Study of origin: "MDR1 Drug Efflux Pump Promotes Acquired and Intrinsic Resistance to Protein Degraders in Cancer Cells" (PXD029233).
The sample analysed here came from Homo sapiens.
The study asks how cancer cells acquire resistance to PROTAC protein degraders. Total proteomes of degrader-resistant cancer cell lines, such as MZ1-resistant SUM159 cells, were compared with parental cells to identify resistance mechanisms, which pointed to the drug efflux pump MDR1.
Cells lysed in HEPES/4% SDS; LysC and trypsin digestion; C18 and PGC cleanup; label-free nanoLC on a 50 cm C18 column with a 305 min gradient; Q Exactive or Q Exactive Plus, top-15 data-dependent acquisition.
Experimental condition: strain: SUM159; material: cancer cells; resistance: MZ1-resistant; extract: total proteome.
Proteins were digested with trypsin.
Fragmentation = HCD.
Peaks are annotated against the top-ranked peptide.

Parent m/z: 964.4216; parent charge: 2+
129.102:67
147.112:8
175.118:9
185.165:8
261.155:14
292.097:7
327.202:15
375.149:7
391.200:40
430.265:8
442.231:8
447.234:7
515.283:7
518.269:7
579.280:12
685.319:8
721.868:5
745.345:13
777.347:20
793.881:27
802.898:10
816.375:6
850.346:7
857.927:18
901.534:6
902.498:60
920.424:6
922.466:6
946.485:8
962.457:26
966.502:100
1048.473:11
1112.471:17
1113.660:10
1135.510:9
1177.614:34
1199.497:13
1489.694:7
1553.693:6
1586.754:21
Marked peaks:
* 175.118 = y1
* 1112.471 = y10
* 1199.497 = y11
* 685.319 = y13++
* 1553.693 = y15
* 777.347 = y15++
* 375.149 = b4
* 816.375 = b9
* 1048.473 = y10-CH4SO
* 1135.510 = y11-CH4SO
* 1489.694 = y15-CH4SO
First choice: ASDTPSGLSPTDTM[Oxidation]GTAM[Oxidation]R
Confidence: 90%
Alternative assignments: nothing close
Mods: oxidation on M14 and oxidation on M18
Molecular formula: C75H126N22O33S2
Calculated monoisotopic mass: 1926.8299 Da
Share of listed intensity explained: 16%
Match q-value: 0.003
Protein match: RNA polymerase II-associated protein 1 (RPAP1, Q9BWH6)
Taxon: Homo sapiens
Precursor neutral mass: 1926.829 Da